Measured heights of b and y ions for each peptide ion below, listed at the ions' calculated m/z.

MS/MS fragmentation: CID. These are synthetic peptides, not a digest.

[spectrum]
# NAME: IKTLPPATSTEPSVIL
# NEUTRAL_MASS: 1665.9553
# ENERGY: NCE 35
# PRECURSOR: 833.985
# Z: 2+
242.186 [1] = b_2+
245.186 [2] = y_2+
343.234 [3] = b_3+
344.254 [2] = y_3+
455.274 [2] = b_9++
456.318 [3] = b_4+
505.798 [1] = b_10++
528.339 [39] = y_5+
553.371 [54] = b_5+
570.319 [4] = b_11++
618.845 [5] = b_12++
650.424 [5] = b_6+
657.382 [6] = y_6+
711.896 [44] = b_14++
721.461 [24] = b_7+
758.429 [10] = y_7+
768.438 [100] = b_15++
777.443 [24] = y_15++
822.508 [20] = b_8+
845.461 [3] = y_8+
909.540 [10] = b_9+
946.509 [10] = y_9+
1010.588 [15] = b_10+
1017.546 [4] = y_10+
1114.599 [54] = y_11+
1139.631 [81] = b_11+
1211.652 [3] = y_12+
1236.683 [3] = b_12+
1323.715 [4] = b_13+
1324.736 [3] = y_13+
1422.784 [16] = b_14+

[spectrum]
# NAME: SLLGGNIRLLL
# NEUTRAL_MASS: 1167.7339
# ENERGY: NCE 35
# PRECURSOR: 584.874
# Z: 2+
201.123 [8] = b_2+
245.186 [4] = y_2+
314.207 [8] = b_3+
358.270 [2] = y_3+
371.229 [2] = b_4+
399.763 [1] = y_7++
406.243 [3] = b_8++
428.250 [2] = b_5+
462.785 [36] = b_9++
484.816 [58] = y_9++
514.371 [14] = y_4+
519.327 [100] = b_10++
541.358 [2] = y_10++
542.293 [2] = b_6+
627.455 [7] = y_5+
655.377 [5] = b_7+
741.498 [6] = y_6+
798.520 [10] = y_7+
811.478 [10] = b_8+
855.541 [38] = y_8+
924.562 [25] = b_9+
968.625 [14] = y_9+
1037.647 [6] = b_10+

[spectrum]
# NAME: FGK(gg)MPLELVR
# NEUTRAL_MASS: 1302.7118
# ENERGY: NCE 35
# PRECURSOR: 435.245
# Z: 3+
175.119 [7] = y_1+
194.139 [1] = y_3++
205.097 [2] = b_2+
258.661 [3] = y_4++
274.187 [14] = y_2+
289.641 [5] = b_4++
338.168 [9] = b_5++
363.729 [41] = y_6++
387.271 [44] = y_3+
394.710 [54] = b_6++
429.249 [2] = y_7++
447.235 [2] = b_3+
459.231 [27] = b_7++
516.314 [100] = y_4+
550.318 [9] = y_8++
565.307 [1] = b_9++
578.276 [26] = b_4+
629.398 [9] = y_5+
675.328 [3] = b_5+
726.451 [6] = y_6+
788.412 [7] = b_6+
917.455 [2] = b_7+

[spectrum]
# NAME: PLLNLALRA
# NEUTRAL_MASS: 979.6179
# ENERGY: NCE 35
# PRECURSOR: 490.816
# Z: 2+
211.144 [32] = b_2+
246.156 [9] = y_2+
324.228 [13] = b_3+
359.240 [17] = y_3+
385.748 [2] = y_7++
430.277 [42] = y_4+
438.271 [15] = b_4+
442.290 [6] = y_8++
446.292 [100] = b_8++
543.361 [21] = y_5+
551.355 [14] = b_5+
622.392 [7] = b_6+
657.404 [58] = y_6+
735.476 [4] = b_7+
770.488 [97] = y_7+
883.572 [12] = y_8+

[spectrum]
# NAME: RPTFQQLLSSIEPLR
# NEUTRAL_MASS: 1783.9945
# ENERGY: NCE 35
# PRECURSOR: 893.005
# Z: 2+
385.256 [56] = y_3+
436.243 [5] = b_7++
492.785 [3] = b_8++
627.382 [5] = y_5+
630.336 [5] = b_5+
700.880 [3] = b_12++
714.414 [8] = y_6+
749.407 [8] = b_13++
758.394 [15] = b_6+
801.446 [13] = y_7+
871.478 [59] = b_7+
914.531 [8] = y_8+
984.562 [13] = b_8+
1027.615 [8] = y_9+
1071.595 [10] = b_9+
1155.673 [8] = y_10+
1158.627 [8] = b_10+
1271.711 [13] = b_11+
1283.732 [5] = y_11+
1400.753 [100] = b_12+
1430.800 [8] = y_12+
1531.848 [5] = y_13+
1610.890 [15] = b_14+
1628.901 [28] = y_14+

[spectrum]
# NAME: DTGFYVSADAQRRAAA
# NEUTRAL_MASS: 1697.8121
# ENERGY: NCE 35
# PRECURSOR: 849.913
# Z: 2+
388.230 [2] = y_4+
421.172 [2] = b_4+
558.299 [1] = y_11++
584.235 [4] = b_5+
639.831 [2] = y_12++
672.390 [2] = y_6+
683.304 [4] = b_6+
713.365 [2] = y_13++
734.352 [8] = b_13++
741.876 [5] = y_14++
743.427 [37] = y_7+
770.336 [11] = b_7+
792.400 [100] = y_15++
805.390 [3] = b_15++
841.373 [2] = b_8+
858.454 [1] = y_8+
956.400 [6] = b_9+
1016.523 [2] = y_10+